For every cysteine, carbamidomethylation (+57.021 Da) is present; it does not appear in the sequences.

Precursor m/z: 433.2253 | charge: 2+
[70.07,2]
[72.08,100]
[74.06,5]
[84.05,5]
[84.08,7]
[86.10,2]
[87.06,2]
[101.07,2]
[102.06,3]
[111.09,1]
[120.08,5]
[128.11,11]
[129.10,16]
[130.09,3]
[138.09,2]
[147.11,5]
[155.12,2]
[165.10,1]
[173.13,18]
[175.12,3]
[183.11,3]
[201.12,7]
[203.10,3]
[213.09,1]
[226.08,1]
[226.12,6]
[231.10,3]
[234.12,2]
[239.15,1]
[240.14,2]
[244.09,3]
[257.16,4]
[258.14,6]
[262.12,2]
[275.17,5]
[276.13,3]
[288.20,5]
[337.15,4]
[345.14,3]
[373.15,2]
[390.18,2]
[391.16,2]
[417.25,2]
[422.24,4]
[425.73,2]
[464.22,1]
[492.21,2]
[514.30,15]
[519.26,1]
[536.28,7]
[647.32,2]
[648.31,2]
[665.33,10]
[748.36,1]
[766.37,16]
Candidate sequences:
#1 VTENFQK (prob. 99%)
Modified residues: none | Monoisotopic mass: 864.4341 Da | Error: +2.2 ppm | Bonds covered: 6 of 6 | Observed mass: 864.436 Da | Residues the ladder does not order: none
Peak assignments:
  147.11 y1
  275.17 y2
  422.24 y3
  536.28 y4
  665.33 y5
  766.37 y6
  201.12 b2
  129.10 y1-18
  130.09 y1-17
  257.16 y2-18
  258.14 y2-17
  519.26 y4-17
  647.32 y5-18
  748.36 y6-18
  183.11 b2-18
  173.13 a2
  203.10 int(TE-28)
  213.09 int(TE-18)
  226.08 int(EN-18)
  231.10 int(TE)
  234.12 int(NF-28)
  244.09 int(EN)
  262.12 int(NF)
  276.13 int(FQ)
  345.14 int(TEN)
  373.15 int(ENF-18)
  390.18 int(NFQ)
  391.16 int(ENF)
  492.21 int(TENF)
  72.08 immonium V
  74.06 immonium T
  84.05 immonium E-18
  84.08 immonium K-17
  87.06 immonium N
  101.07 immonium Q
  102.06 immonium E
  120.08 immonium F

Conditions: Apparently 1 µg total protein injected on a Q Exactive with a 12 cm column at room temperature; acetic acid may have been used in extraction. The enzyme used for digestion was trypsin. These are HCD spectra.